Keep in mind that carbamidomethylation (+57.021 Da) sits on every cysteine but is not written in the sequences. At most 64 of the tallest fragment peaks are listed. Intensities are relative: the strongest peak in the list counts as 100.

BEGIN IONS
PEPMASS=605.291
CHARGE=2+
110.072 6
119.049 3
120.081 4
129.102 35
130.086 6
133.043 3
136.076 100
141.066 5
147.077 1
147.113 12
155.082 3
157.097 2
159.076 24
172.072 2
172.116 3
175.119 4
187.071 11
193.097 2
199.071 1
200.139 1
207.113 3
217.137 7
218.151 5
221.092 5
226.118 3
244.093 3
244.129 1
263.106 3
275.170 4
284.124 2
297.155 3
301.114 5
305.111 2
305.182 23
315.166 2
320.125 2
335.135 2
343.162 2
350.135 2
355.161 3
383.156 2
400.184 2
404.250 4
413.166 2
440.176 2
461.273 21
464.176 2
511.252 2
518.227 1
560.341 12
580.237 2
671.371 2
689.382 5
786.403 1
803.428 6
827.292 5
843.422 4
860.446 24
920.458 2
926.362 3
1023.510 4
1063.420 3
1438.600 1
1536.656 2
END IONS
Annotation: {"129.102": "y1-18", "130.086": "y1-17", "136.076": "immonium Y", "147.113": "y1", "157.097": "int(VG)", "159.076": "a2", "172.072": "int(GN)", "187.071": "b2", "193.097": "int(YG-28)", "200.139": "y2-18", "218.151": "y2", "221.092": "int(YG)", "226.118": "int(GVS-18)", "244.093": "int(NE)", "244.129": "int(GVS)", "301.114": "int(GNE)", "305.182": "y3", "315.166": "int(GVSA)", "335.135": "int(YGN)", "343.162": "int(NEV)", "350.135": "b3", "400.184": "int(GNEV)", "404.250": "y4", "461.273": "y5", "464.176": "int(YGNE)", "560.341": "y6", "671.371": "y7-18", "689.382": "y7", "786.403": "y8-17", "803.428": "y8", "843.422": "y9-17", "860.446": "y9", "1023.510": "y10"}
Peptide candidates:
1) DAYGNEVGVSAK: confident, 99%
PTMs: none
Molecular formula: C51H80N14O20
Theoretical neutral mass: 1208.5673 Da
Intensity explained: 79%
Bond coverage: 10 of 11
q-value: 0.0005
Order taken from the database: D1-A2

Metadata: Organisms in this study: Spodoptera frugiperda and Trichoplusia ni. Experimental condition: strain: Sf21; material: cells; extract: tryptic peptides, high pH reversed-phase prefractionated; method: MaxQuant Andromeda peak list, HCD FTMS. For digestion, trypsin was used. Fragment peaks have been charge-reduced to 1+ wherever their charge could be determined.